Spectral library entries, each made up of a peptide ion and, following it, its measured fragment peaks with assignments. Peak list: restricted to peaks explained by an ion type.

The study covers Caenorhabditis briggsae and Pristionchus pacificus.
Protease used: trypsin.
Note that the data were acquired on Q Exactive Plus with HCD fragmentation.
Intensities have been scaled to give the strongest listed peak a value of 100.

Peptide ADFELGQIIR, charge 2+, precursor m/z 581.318
m/z=86.10 rel_int=10 assignment=L/I immonium
m/z=102.06 rel_int=2 assignment=E immonium
m/z=120.08 rel_int=100 assignment=F immonium
m/z=159.08 rel_int=9 assignment=a2
m/z=175.12 rel_int=20 assignment=y1
m/z=186.09 rel_int=2 assignment=int(GQ)
m/z=187.07 rel_int=15 assignment=b2
m/z=215.14 rel_int=1 assignment=int(EL-CO)
m/z=235.11 rel_int=7 assignment=int(DF-CO)
m/z=243.13 rel_int=2 assignment=int(EL)
m/z=249.12 rel_int=16 assignment=int(FE-CO)
m/z=263.10 rel_int=5 assignment=int(DF)
m/z=271.18 rel_int=1 assignment=y2-NH3
m/z=277.12 rel_int=34 assignment=int(FE)
m/z=288.20 rel_int=10 assignment=y2
m/z=299.17 rel_int=2 assignment=int(LGQ)
m/z=300.15 rel_int=2 assignment=int(ELG)
m/z=306.15 rel_int=2 assignment=a3
m/z=316.13 rel_int=2 assignment=b3-H2O
m/z=334.14 rel_int=18 assignment=b3
m/z=350.23 rel_int=2 assignment=y6^2+
m/z=374.14 rel_int=2 assignment=int(DFE-H2O)
m/z=390.20 rel_int=6 assignment=int(FEL)
m/z=392.15 rel_int=7 assignment=int(DFE)
m/z=401.29 rel_int=7 assignment=y3
m/z=412.25 rel_int=1 assignment=int(LGQI)
m/z=435.19 rel_int=6 assignment=a4
m/z=445.17 rel_int=3 assignment=b4-H2O
m/z=463.18 rel_int=14 assignment=b4
m/z=479.28 rel_int=1 assignment=y8-H2O^2+
m/z=488.28 rel_int=4 assignment=y8^2+
m/z=505.23 rel_int=1 assignment=int(DFEL)
m/z=529.35 rel_int=8 assignment=y4
m/z=548.27 rel_int=2 assignment=a5
m/z=569.34 rel_int=2 assignment=y5-NH3
m/z=572.31 rel_int=1 assignment=precursor-H2O^2+
m/z=576.27 rel_int=3 assignment=b5
m/z=586.37 rel_int=74 assignment=y5
m/z=682.43 rel_int=2 assignment=y6-NH3
m/z=699.45 rel_int=64 assignment=y6
m/z=810.48 rel_int=4 assignment=y7-H2O
m/z=828.49 rel_int=28 assignment=y7
m/z=874.43 rel_int=1 assignment=b8
m/z=975.56 rel_int=11 assignment=y8
m/z=1090.59 rel_int=2 assignment=y9
Probability: 0.99

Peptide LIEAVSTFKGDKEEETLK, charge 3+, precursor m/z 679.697
m/z=147.11 rel_int=4 assignment=y1
m/z=199.18 rel_int=73 assignment=a2
m/z=201.09 rel_int=3 assignment=int(EA)
m/z=227.18 rel_int=28 assignment=b2
m/z=243.13 rel_int=3 assignment=int(IE)
m/z=260.20 rel_int=3 assignment=y2
m/z=314.17 rel_int=2 assignment=int(IEA)
m/z=356.22 rel_int=6 assignment=b3
m/z=361.24 rel_int=3 assignment=y3
m/z=413.24 rel_int=2 assignment=int(IEAV)
m/z=427.26 rel_int=4 assignment=b4
m/z=588.81 rel_int=2 assignment=y10^2+
m/z=604.31 rel_int=2 assignment=y16^3+
m/z=619.33 rel_int=2 assignment=y5
m/z=642.00 rel_int=3 assignment=y17^3+
m/z=662.35 rel_int=3 assignment=y11^2+
m/z=712.86 rel_int=3 assignment=y12^2+
m/z=748.37 rel_int=2 assignment=y6
m/z=756.38 rel_int=21 assignment=y13^2+
m/z=805.92 rel_int=14 assignment=y14^2+
m/z=841.44 rel_int=24 assignment=y15^2+
m/z=859.44 rel_int=3 assignment=y7-NH3
m/z=876.46 rel_int=2 assignment=y7
m/z=896.95 rel_int=12 assignment=y16-H2O^2+
m/z=905.96 rel_int=100 assignment=y16^2+
m/z=962.50 rel_int=11 assignment=y17^2+
m/z=1048.52 rel_int=5 assignment=y9
m/z=1176.61 rel_int=2 assignment=y10
Probability: 0.99

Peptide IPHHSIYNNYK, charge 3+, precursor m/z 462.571
m/z=110.07 rel_int=25 assignment=H immonium
m/z=129.10 rel_int=50 assignment=y1-H2O
m/z=130.09 rel_int=13 assignment=y1-NH3
m/z=136.08 rel_int=60 assignment=Y immonium
m/z=147.11 rel_int=29 assignment=y1
m/z=211.14 rel_int=8 assignment=b2
m/z=372.18 rel_int=15 assignment=int(PHH)
m/z=424.88 rel_int=62 assignment=y10^3+
m/z=459.21 rel_int=9 assignment=int(PHHS)
m/z=519.76 rel_int=26 assignment=y8^2+
m/z=538.27 rel_int=12 assignment=y4
m/z=579.28 rel_int=10 assignment=y9-H2O^2+
m/z=588.28 rel_int=44 assignment=y9^2+
m/z=627.81 rel_int=22 assignment=y10-H2O^2+
m/z=636.81 rel_int=100 assignment=y10^2+
m/z=701.33 rel_int=35 assignment=y5
m/z=901.44 rel_int=23 assignment=y7
m/z=1038.50 rel_int=41 assignment=y8
Probability: 0.99

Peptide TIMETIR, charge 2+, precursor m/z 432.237
m/z=74.06 rel_int=8 assignment=a1
m/z=84.05 rel_int=6 assignment=E-H2O immonium
m/z=86.10 rel_int=70 assignment=L/I immonium
m/z=102.06 rel_int=4 assignment=E immonium
m/z=104.05 rel_int=5 assignment=M immonium
m/z=175.12 rel_int=11 assignment=y1
m/z=187.14 rel_int=100 assignment=a2
m/z=197.13 rel_int=4 assignment=b2-H2O
m/z=215.14 rel_int=19 assignment=b2
m/z=389.25 rel_int=4 assignment=y3
m/z=518.30 rel_int=9 assignment=y4
m/z=649.33 rel_int=51 assignment=y5
Probability: 0.98